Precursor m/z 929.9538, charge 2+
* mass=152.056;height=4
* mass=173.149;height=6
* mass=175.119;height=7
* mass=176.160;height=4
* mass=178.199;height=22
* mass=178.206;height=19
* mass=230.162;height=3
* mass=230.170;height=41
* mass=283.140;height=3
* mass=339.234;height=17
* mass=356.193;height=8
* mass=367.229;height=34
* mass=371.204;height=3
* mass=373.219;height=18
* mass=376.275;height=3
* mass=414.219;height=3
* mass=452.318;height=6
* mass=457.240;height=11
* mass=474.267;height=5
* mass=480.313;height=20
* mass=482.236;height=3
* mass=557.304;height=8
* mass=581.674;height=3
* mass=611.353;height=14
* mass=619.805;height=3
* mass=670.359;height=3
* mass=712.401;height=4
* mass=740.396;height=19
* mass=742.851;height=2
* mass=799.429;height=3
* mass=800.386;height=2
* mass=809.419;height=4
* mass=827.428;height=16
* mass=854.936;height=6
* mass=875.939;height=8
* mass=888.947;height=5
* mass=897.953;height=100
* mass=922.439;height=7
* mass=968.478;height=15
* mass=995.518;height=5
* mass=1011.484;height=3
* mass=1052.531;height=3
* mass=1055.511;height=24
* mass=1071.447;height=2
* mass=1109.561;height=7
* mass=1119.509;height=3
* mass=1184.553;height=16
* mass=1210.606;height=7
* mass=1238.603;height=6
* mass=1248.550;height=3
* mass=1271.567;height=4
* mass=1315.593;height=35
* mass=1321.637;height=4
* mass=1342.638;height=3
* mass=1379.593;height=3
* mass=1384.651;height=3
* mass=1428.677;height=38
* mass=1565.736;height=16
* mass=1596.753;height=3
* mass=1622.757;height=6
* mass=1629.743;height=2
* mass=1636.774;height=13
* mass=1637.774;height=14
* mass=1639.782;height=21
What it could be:
1. [TMT6plex]-HLMESPANEM[Oxidation]TPTR (confident, 99%)
Chemical formula: C74[13C]4H128N21[15N]O26S2
Theoretical neutral mass: 1857.8916 Da
Precursor error: +0.8 ppm
Protein: Cytosol aminopeptidase (Lap3, Q9CPY7)
Identified fragments:
* mass=152.056;height=4 (?)
* mass=173.149;height=6 (?)
* mass=175.119;height=7 (y1)
* mass=176.160;height=4 (?)
* mass=178.199;height=22 (?)
* mass=178.206;height=19 (?)
* mass=230.162;height=3 (?)
* mass=230.170;height=41 (whole tag)
* mass=283.140;height=3 (internal-PAN)
* mass=339.234;height=17 (a1)
* mass=356.193;height=8 (y3-NH3)
* mass=367.229;height=34 (b1)
* mass=371.204;height=3 (?)
* mass=373.219;height=18 (y3)
* mass=376.275;height=3 (?)
* mass=414.219;height=3 (?)
* mass=452.318;height=6 (a2)
* mass=457.240;height=11 (y4-NH3)
* mass=474.267;height=5 (y4)
* mass=480.313;height=20 (b2)
* mass=482.236;height=3 (?)
* mass=557.304;height=8 (y5-CH4SO)
* mass=581.674;height=3 (?)
* mass=611.353;height=14 (b3)
* mass=619.805;height=3 (b9 2+)
* mass=670.359;height=3 (?)
* mass=712.401;height=4 (a4)
* mass=740.396;height=19 (b4)
* mass=742.851;height=2 (?)
* mass=799.429;height=3 (a5)
* mass=800.386;height=2 (y7-CH4SO)
* mass=809.419;height=4 (b5-H2O)
* mass=827.428;height=16 (b5)
* mass=854.936;height=6 (?)
* mass=875.939;height=8 (?)
* mass=888.947;height=5 (?)
* mass=897.953;height=100 (precursor-CH4SO 2+)
* mass=922.439;height=7 (?)
* mass=968.478;height=15 (y9-CH4SO)
* mass=995.518;height=5 (b7)
* mass=1011.484;height=3 (?)
* mass=1052.531;height=3 (?)
* mass=1055.511;height=24 (y10-CH4SO)
* mass=1071.447;height=2 (?)
* mass=1109.561;height=7 (b8)
* mass=1119.509;height=3 (y10)
* mass=1184.553;height=16 (y11-CH4SO)
* mass=1210.606;height=7 (a9)
* mass=1238.603;height=6 (b9)
* mass=1248.550;height=3 (y11)
* mass=1271.567;height=4 (?)
* mass=1315.593;height=35 (y12-CH4SO)
* mass=1321.637;height=4 (b10-CH4SO)
* mass=1342.638;height=3 (?)
* mass=1379.593;height=3 (y12)
* mass=1384.651;height=3 (?)
* mass=1428.677;height=38 (y13-CH4SO)
* mass=1565.736;height=16 (b12-H2O)
* mass=1596.753;height=3 (?)
* mass=1622.757;height=6 (?)
* mass=1629.743;height=2 (?)
* mass=1636.774;height=13 (?)
* mass=1637.774;height=14 (?)
* mass=1639.782;height=21 (?)

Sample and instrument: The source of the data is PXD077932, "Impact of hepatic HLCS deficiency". Sample origin: Mus musculus. Conditions of this sample: run type: fraction series; material: liver; genotype: Hlcs floxed; time: 24 h fasted; tmt mix: eGFP-injected control and iCre-injected Hlcs liver knockout; fraction: 19. Proteins were digested with trypsin. Instrument used: Orbitrap Fusion Lumos. Fragmentation used: HCD.